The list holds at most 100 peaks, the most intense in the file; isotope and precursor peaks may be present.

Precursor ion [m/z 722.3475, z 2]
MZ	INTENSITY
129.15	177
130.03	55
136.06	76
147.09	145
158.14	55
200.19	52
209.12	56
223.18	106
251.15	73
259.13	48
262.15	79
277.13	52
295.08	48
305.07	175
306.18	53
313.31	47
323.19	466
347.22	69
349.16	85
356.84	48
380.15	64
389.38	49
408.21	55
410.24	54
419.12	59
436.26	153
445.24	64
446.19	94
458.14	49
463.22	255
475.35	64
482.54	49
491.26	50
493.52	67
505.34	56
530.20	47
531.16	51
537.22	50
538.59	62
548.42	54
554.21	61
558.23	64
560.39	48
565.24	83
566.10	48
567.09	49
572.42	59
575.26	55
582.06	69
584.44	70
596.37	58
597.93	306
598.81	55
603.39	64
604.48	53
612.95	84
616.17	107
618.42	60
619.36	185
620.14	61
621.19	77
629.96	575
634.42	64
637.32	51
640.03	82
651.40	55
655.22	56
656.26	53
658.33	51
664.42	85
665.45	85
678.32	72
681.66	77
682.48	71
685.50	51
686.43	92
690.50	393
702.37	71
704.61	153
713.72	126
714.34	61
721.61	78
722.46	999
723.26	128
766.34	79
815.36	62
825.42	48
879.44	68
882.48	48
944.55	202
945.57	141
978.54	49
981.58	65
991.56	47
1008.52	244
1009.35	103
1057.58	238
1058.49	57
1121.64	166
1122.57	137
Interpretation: NAHIELM(ox)GVNSDK - very high
Modified residues: oxidation on M7; Chemical formula: C59H98N18O22S; Mass error: -1.3 ppm; Protein: Uncharacterized protein (Ccel_0254, B8I561); Protein positions: 241-253; Species: Ruminiclostridium cellulolyticum; Measured neutral mass: 1442.680 Da
Fragment assignments: y1-H2O (129.15), y1 (147.09), a2 (158.14), y2 (262.15), b3 (323.19), y3 (349.16), b4 (436.26), y4-H2O (445.24), y4-NH3 (446.19), y4 (463.22), b5 (565.24), y6 (619.36), y11++ (629.96), b6 (678.32), y7 (766.34), b7 (825.42), y8 (879.44), b8 (882.48), b9 (981.58), y9 (1008.52), y9 13C (1009.35), y10 (1121.64), y10 13C (1122.57)

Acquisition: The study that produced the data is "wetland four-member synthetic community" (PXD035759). Experimental condition: organism: Ruminiclostridium cellulolyticum + Desulfovibrio vulgaris + Methanospirillum hungatei + Methanosaeta concilii; strain: H10 + Hildenborough + JF-1 + GP6; material: cells (quad-culture cell pellet); medium: modified VM medium with 10 g/L cellulose. Protease used: trypsin. The measurements used LTQ Orbitrap Elite as the mass spectrometer and HCD for fragmentation. Fragment masses are of low resolution, good to about 0.5 m/z.